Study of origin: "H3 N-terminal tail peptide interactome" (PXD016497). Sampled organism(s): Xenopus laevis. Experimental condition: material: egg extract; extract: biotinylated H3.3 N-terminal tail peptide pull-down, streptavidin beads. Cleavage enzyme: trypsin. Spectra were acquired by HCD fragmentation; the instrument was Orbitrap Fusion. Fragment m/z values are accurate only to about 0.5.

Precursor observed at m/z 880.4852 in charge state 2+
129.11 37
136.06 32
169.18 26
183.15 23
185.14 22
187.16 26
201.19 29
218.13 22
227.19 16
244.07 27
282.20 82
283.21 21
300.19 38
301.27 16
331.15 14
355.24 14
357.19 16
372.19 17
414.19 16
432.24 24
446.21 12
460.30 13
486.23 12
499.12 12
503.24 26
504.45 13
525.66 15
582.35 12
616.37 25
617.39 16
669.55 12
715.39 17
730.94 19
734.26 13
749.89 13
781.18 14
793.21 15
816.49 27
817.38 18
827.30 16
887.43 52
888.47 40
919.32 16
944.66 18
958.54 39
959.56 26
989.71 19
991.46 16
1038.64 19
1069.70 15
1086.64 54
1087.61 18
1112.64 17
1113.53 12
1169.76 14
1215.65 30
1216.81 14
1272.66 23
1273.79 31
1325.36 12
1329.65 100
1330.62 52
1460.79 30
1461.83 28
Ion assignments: [(1329.65, "y(14)"), (282.20, "b(3)-18"), (1086.64, "y(11)"), (887.43, "y(9)"), (1330.62, "y(14) isotope"), (958.54, "y(10)"), (300.19, "b(3)"), (129.11, "y(1)-18"), (1460.79, "y(15)"), (1215.65, "y(12)"), (201.19, "b(2)"), (1461.83, "y(15) isotope"), (816.49, "y(8)"), (503.24, "y(5)"), (959.56, "y(10) isotope"), (616.37, "y(6)"), (432.24, "y(4)"), (1272.66, "y(13)"), (183.15, "b(2)-18"), (218.13, "y(2)"), (730.94, "y(15)^2"), (1087.61, "y(11) isotope"), (817.38, "y(8) isotope"), (715.39, "y(7)"), (414.19, "y(4)-18 or b(4)-17"), (1216.81, "y(12) isotope"), (331.15, "y(3)"), (460.30, "a(5)"), (486.23, "y(5)-17")]
Best hit: ISVMGGEQAATVLATIAK
Reliability: confident
Mods: none
Error: +0.5 ppm
Residues whose order the peaks leave open: I1-S2, A17-K18